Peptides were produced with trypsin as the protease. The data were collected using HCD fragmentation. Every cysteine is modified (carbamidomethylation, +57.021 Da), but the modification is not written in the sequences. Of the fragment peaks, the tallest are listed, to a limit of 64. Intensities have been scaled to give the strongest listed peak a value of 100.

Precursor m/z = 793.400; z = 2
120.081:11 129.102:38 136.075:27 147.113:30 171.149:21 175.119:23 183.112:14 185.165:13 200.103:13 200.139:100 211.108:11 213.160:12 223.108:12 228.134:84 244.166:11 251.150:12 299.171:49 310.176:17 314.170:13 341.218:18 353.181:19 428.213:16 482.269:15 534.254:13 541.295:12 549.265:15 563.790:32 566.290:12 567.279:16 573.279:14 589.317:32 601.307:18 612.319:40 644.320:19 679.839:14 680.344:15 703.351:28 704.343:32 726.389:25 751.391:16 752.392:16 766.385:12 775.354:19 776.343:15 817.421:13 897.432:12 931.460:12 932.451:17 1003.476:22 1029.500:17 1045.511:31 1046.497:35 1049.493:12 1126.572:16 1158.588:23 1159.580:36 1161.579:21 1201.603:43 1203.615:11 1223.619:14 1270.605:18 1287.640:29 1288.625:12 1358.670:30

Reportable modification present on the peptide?
Yes, the peptide carries deamidation on Q4.

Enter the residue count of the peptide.
It has 13 residues.

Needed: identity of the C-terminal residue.
Residue: lysine (K).

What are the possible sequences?
NLAQ[+0.9840]LNDIHQQYK - 95%

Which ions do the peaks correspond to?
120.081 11 unknown
129.102 38 y1-H2O
136.075 27 immonium Y
147.113 30 y1
171.149 21 unknown
175.119 23 unknown
183.112 14 unknown
185.165 13 unknown
200.103 13 unknown
200.139 100 a2
211.108 11 b2-NH3
213.160 12 unknown
223.108 12 unknown
228.134 84 b2
244.166 11 unknown
251.150 12 internal IH
299.171 49 b3
310.176 17 y2
314.170 13 internal LAQ[+0.9840]
341.218 18 unknown
353.181 19 unknown
428.213 16 b4
482.269 15 unknown
534.254 13 unknown
541.295 12 b5
549.265 15 y4-NH3
563.790 32 unknown
566.290 12 y4
567.279 16 unknown
573.279 14 unknown
589.317 32 unknown
601.307 18 unknown
612.319 40 unknown
644.320 19 y10²⁺
679.839 14 y11²⁺
680.344 15 y11²⁺ iso1
703.351 28 y5
704.343 32 unknown
726.389 25 unknown
751.391 16 unknown
752.392 16 unknown
766.385 12 unknown
775.354 19 unknown
776.343 15 unknown
817.421 13 unknown
897.432 12 unknown
931.460 12 y7
932.451 17 unknown
1003.476 22 b9-NH3
1029.500 17 unknown
1045.511 31 y8
1046.497 35 unknown
1049.493 12 unknown
1126.572 16 unknown
1158.588 23 y9
1159.580 36 unknown
1161.579 21 unknown
1201.603 43 unknown
1203.615 11 unknown
1223.619 14 unknown
1270.605 18 y10-NH3
1287.640 29 y10
1288.625 12 unknown
1358.670 30 y11

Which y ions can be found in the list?
y1, y2, y4, y5, y7, y8, y9, y10 and y11.